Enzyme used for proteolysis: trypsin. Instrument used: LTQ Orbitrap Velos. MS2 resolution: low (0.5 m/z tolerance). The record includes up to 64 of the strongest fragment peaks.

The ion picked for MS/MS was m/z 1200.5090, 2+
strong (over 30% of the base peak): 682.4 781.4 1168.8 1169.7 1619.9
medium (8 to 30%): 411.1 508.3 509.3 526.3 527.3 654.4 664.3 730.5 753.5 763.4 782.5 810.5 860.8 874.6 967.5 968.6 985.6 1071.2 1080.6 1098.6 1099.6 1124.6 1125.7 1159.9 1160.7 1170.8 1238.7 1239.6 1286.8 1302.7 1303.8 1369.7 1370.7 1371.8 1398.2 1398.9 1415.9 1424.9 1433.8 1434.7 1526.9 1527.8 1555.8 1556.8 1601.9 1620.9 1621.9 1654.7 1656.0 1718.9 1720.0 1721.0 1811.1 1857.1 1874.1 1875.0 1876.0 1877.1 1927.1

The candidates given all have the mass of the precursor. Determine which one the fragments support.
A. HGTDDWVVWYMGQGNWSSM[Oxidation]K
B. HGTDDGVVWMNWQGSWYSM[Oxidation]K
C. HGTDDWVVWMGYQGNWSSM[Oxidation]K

Final answer: B, HGTDDGVVWMNWQGSWYSM[Oxidation]K.

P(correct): 0.99
Peak annotations:
  411.1 b4
  508.3 b5-H2O
  526.3 b5
  527.3 b5 isotope
  654.4 a7
  664.3 b7-H2O
  682.4 b7
  730.5 y5
  753.5 a8
  763.4 b8-H2O
  781.4 b8
  782.5 b8 isotope
  810.5 y12++
  874.6 y7
  967.5 b9
  968.6 b9 isotope
  985.6 y8-NH3
  1080.6 b10-H2O
  1098.6 b10
  1099.6 b10 isotope
  1302.7 y10
  1303.8 y10 isotope
  1433.8 y11
  1434.7 y11 isotope
  1526.9 b13
  1619.9 y12
  1620.9 y12 isotope
  1718.9 y13
  1720.0 y13 isotope
  1875.0 y15
  1876.0 y15 isotope